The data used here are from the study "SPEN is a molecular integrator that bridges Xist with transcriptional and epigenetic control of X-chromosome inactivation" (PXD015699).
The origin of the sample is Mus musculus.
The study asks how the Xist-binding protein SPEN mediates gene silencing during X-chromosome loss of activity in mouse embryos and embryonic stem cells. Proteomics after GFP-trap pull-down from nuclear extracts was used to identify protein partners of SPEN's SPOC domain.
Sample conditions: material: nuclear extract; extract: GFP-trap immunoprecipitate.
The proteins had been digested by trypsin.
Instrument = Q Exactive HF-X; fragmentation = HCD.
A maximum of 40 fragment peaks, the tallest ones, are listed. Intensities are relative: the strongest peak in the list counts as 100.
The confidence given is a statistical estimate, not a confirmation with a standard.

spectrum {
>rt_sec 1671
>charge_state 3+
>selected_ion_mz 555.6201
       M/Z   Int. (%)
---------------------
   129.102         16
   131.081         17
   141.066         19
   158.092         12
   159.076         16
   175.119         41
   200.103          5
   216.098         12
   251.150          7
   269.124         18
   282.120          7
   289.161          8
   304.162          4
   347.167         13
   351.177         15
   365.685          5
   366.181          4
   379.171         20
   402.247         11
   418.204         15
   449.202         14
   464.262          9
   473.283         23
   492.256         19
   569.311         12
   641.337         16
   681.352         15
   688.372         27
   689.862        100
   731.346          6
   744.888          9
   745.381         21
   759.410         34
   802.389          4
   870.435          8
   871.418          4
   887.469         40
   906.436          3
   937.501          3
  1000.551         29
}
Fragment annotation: 175.119 -> y1 +R, 289.161 -> y2 +N, 402.247 -> y3 +L, 473.283 -> y4 +A, 688.372 -> y6 +SQ, 759.410 -> y7 +A, 887.469 -> y8 +Q, 1000.551 -> y9 +L, 569.311 -> y10^2 +H, 641.337 -> y12^2 +SG, 689.862 -> y13^2 +P, 159.076 -> b2 +AS, 906.436 -> b9, 158.092 -> y1-NH3, 870.435 -> y8-NH3, 681.352 -> y13-NH3^2, 744.888 -> y14-H2O^2, 745.381 -> y14-NH3^2, 141.066 -> b2-H2O, 269.124 -> b3-H2O, 366.181 -> b4-H2O, 131.081 -> a2, 200.103 -> internal-QA, 216.098 -> internal-SQ, 251.150 -> internal-HL, 282.120 -> internal-SGH, 379.171 -> internal-PSGH, 492.256 -> internal-PSGHL
Proposed sequence: ASQPSGHLQASQALNR
Estimated confidence: firm
Close rivals: none in contention
Molecular formula: C68H113N25O24; Precursor mass error: -0.3 ppm; Intensity explained: 84%; Bonds covered: 12 of 15; Protein match: DNA topoisomerase 3-alpha (Top3a, O70157); Residues: 759-774; Species: Mus musculus; Observed mass: 1663.838 Da